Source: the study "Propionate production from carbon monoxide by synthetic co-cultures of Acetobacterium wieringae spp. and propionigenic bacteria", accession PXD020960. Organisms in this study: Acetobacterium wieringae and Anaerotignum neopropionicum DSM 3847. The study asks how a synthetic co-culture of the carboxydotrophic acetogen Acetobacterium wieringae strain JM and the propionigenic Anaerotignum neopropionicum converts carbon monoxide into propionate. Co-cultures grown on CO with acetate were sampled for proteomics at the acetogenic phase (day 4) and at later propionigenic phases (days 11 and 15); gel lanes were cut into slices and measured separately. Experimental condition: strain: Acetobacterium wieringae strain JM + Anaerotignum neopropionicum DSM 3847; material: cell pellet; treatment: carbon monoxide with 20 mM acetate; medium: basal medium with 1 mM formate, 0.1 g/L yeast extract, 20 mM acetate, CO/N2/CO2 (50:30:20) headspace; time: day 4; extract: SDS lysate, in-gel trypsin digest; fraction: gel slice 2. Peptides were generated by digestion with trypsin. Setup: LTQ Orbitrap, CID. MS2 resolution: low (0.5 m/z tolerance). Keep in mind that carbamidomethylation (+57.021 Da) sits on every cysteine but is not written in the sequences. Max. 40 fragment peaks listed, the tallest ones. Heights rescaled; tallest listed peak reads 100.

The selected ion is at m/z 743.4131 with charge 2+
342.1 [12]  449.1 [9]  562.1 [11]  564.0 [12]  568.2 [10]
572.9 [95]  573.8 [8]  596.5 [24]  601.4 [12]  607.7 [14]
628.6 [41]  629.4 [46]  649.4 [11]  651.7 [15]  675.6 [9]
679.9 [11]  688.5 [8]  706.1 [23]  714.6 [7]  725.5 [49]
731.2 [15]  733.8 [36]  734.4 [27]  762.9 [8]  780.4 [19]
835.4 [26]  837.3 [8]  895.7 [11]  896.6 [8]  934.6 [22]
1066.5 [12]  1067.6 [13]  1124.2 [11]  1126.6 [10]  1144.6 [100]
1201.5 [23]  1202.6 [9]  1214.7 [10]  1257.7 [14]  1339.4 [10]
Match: DILPIVEGSTVNTK
Confidence in the match: very strong, 99%
Chemical formula: C65H112N16O23
Precursor error: +2.0 ppm
Share of listed intensity explained: 53%
Backbone bonds with an ion: 8 of 13
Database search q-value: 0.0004
Protein match: ATP-dependent protease ATPase subunit ClpY (clpY, A0A1F2PDL3)
Protein positions: 305-318
Order not fixed by the main ion series: D1-I2, P4-I5, T10-T13
Ion assignments: {"562.1": "y5", "649.4": "y6", "835.4": "y8", "934.6": "y9", "1144.6": "y11", "572.9": "y11(2+)", "1257.7": "y12", "629.4": "y12(2+)", "342.1": "b3", "780.4": "b7", "837.3": "b8", "1339.4": "b13", "688.5": "y7-H2O", "1126.6": "y11-H2O", "564.0": "y11-H2O(2+)", "734.4": "p-H2O(2+)"}